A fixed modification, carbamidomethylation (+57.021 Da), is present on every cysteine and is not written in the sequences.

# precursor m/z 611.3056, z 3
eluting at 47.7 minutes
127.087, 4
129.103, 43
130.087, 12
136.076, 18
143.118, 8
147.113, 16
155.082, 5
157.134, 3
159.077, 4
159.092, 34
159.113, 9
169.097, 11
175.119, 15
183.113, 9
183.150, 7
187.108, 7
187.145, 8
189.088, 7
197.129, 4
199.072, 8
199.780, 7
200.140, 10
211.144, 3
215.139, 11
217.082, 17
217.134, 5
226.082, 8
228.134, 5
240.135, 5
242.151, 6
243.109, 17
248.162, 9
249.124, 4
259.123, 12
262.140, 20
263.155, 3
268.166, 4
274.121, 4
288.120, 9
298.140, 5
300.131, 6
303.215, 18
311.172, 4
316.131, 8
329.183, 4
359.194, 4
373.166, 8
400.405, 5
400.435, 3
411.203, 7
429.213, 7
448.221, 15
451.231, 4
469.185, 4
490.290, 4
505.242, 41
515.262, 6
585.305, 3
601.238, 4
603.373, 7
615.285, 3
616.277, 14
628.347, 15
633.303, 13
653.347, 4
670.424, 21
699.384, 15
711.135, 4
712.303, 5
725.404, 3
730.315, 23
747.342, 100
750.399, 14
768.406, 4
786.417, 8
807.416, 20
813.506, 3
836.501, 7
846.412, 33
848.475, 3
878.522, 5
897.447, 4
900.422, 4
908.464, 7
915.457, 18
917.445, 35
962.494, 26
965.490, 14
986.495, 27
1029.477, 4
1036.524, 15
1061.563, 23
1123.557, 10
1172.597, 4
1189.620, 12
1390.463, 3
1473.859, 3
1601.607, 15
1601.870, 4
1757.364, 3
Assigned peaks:
- y1, 147.113
- y2, 262.140
- y3, 448.221
- y4, 505.242
- y5, 633.303
- y6, 747.342
- y7, 846.412
- y8, 917.445
- b2, 200.140
- b3, 329.183
- b4, 515.262
- b5, 628.347
- b6, 699.384
- b7, 786.417
- b8, 915.457
- b9, 986.495
- y1-H2O, 129.103
- y1-NH3, 130.087
- y5-H2O, 615.285
- y5-NH3, 616.277
- y6-NH3, 730.315
- y8-NH3, 900.422
- b2-NH3, 183.113
- b3-H2O, 311.172
- b7-H2O, 768.406
- b8-H2O, 897.447
- int(AS), 159.077
- int(SE-CO), 189.088
- int(SE-H2O), 199.072
- int(SE), 217.082
- int(NQ), 243.109
- int(ASE), 288.120
- int(NQG), 300.131
- int(EW), 316.131
- int(EWL-H2O), 411.203
- int(EWL), 429.213
- imm(W), 159.092
Best hit: AKEWLASEAVNQGWDK - confident, 99%
Share of listed intensity explained: 56% | Bonds covered: 14 of 15 | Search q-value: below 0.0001 | Measured neutral mass: 1830.895 Da | Order taken from the database: A1-K2

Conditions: Sample source (organism): Schistosoma mansoni. Recorded for this sample: material: esophageal fragment; time: adult, 45 days after mouse infection. enzyme=trypsin.